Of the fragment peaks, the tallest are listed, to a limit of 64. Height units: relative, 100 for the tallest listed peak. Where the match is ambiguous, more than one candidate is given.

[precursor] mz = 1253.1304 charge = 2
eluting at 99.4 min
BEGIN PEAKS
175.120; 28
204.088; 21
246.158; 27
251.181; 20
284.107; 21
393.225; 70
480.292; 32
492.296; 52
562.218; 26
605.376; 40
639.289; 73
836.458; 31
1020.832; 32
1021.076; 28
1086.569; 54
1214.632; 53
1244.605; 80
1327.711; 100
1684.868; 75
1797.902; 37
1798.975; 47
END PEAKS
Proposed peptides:
1. DFTSEQIDEILQNHTEIVFAR [90%]
Precursor mass error: +11.1 ppm
Matched intensity: 64%
Bond coverage: 9 of 20
Species: Mus musculus
Order not shown by the fragments: D1-I7, D8-I10, N13-E16
Marked peaks: y1+ = 175.120; y2+ = 246.158; y3+ = 393.225; y4+ = 492.296; y5+ = 605.376; y9+ = 1086.569; y10+ = 1214.632; y11+ = 1327.711; y14+ = 1684.868; b5-H2O+ = 562.218; precursor-NH3++ = 1244.605

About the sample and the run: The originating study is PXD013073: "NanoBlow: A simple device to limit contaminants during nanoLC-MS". Organism(s): Mus musculus. The sample: material: brain tryptic digest; dose: 100 ng peptide injected. The enzyme used for digestion was trypsin. Peptides were fragmented with HCD and the spectra were recorded on Q Exactive.